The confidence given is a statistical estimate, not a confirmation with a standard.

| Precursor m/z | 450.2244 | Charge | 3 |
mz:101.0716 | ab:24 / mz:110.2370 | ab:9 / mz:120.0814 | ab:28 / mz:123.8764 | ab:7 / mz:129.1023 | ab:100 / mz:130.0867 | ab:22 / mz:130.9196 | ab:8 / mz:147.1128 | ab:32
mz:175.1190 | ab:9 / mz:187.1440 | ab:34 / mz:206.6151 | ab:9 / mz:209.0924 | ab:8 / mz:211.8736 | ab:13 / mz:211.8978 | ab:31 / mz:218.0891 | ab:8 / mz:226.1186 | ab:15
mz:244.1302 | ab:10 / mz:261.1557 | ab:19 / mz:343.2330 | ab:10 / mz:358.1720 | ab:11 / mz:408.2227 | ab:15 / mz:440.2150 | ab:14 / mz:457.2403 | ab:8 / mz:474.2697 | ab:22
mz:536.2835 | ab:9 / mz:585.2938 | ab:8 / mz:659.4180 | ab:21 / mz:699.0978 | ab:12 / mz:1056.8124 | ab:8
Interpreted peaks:
imm Q	101.07
imm F	120.08
y1-H2O	129.10
y1-NH3	130.09
y1	147.11
b2-NH3	226.12
y2-NH3	244.13
y2	261.16
b3	358.17
y3	408.22
b4-NH3	440.22
b4	457.24
y4	536.28
b5	585.29
What it could be: {"KNDVQNNQFNK": "99%"}
Mods: none; Calculated monoisotopic mass: 1347.6531 Da; Bond coverage: 7 of 10; Taxon: Bacillus subtilis; Neutral mass: 1347.651 Da; Order not fixed by the main ion series: K1-D3

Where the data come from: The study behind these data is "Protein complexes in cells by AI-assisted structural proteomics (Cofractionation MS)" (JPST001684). Material from Bacillus subtilis subsp. subtilis str. 168 was analysed. Conditions of this sample: strain: 168. Peptides were generated by digestion with trypsin. What were the spectra measured on? Q Exactive.